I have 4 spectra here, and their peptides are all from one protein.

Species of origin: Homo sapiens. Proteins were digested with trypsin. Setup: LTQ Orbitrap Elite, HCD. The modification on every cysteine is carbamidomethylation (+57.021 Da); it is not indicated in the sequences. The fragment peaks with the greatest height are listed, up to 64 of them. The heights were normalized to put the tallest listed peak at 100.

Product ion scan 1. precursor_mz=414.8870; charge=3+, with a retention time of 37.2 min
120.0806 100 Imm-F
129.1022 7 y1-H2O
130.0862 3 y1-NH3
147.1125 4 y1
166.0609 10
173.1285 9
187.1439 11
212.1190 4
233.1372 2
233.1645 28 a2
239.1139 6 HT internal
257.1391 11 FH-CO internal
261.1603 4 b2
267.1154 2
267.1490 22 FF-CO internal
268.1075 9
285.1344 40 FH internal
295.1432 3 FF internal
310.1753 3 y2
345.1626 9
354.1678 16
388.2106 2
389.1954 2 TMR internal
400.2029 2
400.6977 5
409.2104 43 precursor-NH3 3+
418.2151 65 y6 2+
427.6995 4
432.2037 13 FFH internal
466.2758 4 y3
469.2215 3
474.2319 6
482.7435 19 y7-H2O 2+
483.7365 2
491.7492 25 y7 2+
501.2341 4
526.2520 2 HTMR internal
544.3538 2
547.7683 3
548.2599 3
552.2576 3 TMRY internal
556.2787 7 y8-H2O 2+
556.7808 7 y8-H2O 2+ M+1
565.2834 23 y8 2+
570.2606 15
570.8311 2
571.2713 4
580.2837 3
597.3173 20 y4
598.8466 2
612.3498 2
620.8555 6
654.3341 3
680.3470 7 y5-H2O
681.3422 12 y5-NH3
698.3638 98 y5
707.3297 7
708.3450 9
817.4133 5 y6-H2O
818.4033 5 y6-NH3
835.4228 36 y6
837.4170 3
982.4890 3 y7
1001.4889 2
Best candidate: LFFHTMRYK
Assignment confidence: secure
Alternatives: none found

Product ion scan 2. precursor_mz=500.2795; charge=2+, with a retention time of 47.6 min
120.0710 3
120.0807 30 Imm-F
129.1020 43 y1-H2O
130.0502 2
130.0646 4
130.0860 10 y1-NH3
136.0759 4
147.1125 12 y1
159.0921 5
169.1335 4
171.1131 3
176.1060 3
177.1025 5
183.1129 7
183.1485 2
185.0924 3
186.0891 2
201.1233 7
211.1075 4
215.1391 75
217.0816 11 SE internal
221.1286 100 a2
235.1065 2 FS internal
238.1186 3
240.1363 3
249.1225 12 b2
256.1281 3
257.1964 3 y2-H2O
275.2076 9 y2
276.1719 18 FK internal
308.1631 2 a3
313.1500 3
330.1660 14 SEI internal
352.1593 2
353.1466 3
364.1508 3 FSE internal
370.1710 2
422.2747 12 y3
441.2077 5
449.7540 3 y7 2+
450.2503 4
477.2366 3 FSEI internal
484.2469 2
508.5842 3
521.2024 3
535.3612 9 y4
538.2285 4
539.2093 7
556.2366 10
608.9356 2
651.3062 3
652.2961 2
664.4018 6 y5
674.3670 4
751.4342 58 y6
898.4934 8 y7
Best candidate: TFSEIFKK
Assignment confidence: secure
Alternatives: none found

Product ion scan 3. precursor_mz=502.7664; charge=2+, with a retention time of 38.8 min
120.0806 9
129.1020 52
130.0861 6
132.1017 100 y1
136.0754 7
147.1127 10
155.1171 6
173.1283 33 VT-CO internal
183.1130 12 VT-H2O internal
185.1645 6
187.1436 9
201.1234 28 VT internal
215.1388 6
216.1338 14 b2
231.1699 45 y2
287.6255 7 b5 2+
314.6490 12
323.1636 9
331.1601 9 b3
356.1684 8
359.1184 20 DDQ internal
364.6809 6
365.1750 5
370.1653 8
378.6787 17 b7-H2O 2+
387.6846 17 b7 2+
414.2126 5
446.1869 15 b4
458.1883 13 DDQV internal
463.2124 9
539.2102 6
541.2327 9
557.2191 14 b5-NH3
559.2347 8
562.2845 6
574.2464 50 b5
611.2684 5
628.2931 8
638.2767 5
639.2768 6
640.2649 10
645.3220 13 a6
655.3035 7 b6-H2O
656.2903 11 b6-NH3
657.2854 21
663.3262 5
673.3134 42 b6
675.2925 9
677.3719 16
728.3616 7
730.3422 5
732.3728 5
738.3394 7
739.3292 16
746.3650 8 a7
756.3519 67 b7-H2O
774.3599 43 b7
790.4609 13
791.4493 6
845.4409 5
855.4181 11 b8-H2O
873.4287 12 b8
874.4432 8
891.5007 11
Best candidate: SKDDQVTVI
Assignment confidence: secure
Alternatives: none found

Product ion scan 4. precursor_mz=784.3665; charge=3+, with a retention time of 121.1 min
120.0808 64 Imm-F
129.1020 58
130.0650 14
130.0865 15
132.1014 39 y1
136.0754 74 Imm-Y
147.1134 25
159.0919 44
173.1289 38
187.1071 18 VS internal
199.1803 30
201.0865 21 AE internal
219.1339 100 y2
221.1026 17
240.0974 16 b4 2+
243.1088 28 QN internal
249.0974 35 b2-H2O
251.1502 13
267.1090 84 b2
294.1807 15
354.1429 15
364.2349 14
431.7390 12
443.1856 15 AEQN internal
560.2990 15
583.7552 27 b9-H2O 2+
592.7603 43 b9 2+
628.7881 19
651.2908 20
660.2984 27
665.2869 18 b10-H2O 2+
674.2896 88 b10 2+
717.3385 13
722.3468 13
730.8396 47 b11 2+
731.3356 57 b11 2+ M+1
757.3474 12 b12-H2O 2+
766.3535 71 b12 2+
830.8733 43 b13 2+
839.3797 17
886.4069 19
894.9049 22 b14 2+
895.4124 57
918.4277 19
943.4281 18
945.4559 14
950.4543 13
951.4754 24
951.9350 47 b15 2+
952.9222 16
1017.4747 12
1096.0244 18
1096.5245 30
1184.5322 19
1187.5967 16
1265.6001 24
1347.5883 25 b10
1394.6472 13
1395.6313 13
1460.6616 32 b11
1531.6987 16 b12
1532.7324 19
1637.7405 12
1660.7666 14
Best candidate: EHPDRFIECYIAEQNMVSI
Assignment confidence: secure
Alternatives: none found

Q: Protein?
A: Transketolase (TKT, P29401).

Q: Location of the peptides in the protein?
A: LFFHTMRYK (51-59), TFSEIFKK (346-353), EHPDRFIECYIAEQNMVSI (354-372), SKDDQVTVI (498-506).

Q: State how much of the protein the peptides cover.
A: Sequence coverage: 45/623 residues, 7%.